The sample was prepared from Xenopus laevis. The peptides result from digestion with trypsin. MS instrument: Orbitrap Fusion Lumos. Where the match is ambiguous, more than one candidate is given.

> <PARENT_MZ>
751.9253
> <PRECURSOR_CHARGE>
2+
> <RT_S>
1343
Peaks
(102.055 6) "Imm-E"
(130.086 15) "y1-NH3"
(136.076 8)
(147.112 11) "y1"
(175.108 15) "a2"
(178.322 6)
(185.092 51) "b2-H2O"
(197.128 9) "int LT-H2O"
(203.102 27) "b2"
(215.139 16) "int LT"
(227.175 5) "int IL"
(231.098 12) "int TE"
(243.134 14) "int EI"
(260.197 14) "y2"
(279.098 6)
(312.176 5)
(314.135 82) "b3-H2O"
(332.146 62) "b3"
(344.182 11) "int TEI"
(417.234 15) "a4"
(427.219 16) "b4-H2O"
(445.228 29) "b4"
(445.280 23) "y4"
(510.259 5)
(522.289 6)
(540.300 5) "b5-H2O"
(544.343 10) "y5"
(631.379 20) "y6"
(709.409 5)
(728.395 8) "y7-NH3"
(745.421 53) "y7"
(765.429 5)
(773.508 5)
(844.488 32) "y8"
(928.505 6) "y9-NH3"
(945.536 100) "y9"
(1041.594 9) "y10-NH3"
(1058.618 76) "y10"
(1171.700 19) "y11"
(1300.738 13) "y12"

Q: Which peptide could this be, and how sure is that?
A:
1) TTEILTVNSVGQLK [confident]

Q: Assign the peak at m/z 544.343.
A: The peak at m/z 544.343 comes from y5, that is, the last 5 residues (VGQLK), charge 1+.

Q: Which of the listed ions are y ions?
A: y1, y2, y4, y5, y6, y7, y8, y9, y10, y11 and y12.

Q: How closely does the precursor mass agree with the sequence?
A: Calculated m/z 751.9249 implies an error of +0.6 ppm.

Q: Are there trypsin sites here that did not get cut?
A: The peptide contains none.